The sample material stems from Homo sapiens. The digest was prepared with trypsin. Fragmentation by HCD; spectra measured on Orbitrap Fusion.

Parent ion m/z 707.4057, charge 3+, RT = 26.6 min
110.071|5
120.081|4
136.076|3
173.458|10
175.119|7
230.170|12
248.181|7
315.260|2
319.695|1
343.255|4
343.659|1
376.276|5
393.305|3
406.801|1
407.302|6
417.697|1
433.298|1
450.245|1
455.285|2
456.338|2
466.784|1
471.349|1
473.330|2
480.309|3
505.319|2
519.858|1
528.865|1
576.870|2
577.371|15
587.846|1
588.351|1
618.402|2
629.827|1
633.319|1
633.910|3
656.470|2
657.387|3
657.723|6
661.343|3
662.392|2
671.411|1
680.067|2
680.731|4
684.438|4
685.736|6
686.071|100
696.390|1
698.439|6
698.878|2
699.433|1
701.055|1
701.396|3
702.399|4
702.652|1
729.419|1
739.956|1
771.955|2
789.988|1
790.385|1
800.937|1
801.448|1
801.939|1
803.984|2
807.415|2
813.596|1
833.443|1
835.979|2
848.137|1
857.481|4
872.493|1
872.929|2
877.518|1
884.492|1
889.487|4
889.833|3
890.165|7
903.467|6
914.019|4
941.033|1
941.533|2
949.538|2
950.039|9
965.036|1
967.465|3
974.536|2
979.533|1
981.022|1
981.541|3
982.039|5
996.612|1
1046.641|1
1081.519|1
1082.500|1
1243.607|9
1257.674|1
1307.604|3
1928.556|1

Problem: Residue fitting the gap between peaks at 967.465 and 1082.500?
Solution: The match is aspartate (D): gap 115.035, residue mass 115.027.

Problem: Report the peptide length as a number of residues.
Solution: 13 residues long.

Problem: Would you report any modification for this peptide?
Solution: Yes. On the peptide: a TMT 6/10/11-plex tag on the N-terminus, a TMT 6/10/11-plex tag on K3 and oxidation on M9.

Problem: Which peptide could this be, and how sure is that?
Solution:
* [TMT6plex]-LLK[TMT6plex]PQDLEM[Oxidation]QFQR, 99%

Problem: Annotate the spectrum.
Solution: 175.119 -> y1, 450.245 -> y3, 967.465 -> y7, 1082.500 -> y8, 1307.604 -> y10, 889.487 -> y12^2+, 343.255 -> b1, 456.338 -> b2, 813.596 -> b3, 407.302 -> b3^2+, 519.858 -> b5^2+, 577.371 -> b6^2+, 633.910 -> b7^2+, 698.439 -> b8^2+, 771.955 -> b9^2+, 835.979 -> b10^2+, 661.343 -> y5-CH4SO, 790.385 -> y6-CH4SO, 903.467 -> y7-CH4SO, 1243.607 -> y10-CH4SO, 857.481 -> y12-CH4SO^2+, 965.036 -> b12-NH3^2+, 315.260 -> a1, 686.071 -> parent-CH4SO^3+, 701.396 -> parent-H2O^3+, 120.081 -> F immonium, 230.170 -> tag ion

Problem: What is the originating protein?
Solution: Carnitine O-palmitoyltransferase 1, muscle isoform (CPT1B, Q92523), residues 354 to 366.

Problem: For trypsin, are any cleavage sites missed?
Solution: Missed sites: 0.

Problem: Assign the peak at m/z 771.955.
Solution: What appears at m/z 771.955 is b9^2+, namely the first 9 residues (LLKPQDLEM), charge 2+.

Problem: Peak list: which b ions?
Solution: b1, b2, b3, b5, b6, b7, b8, b9 and b10.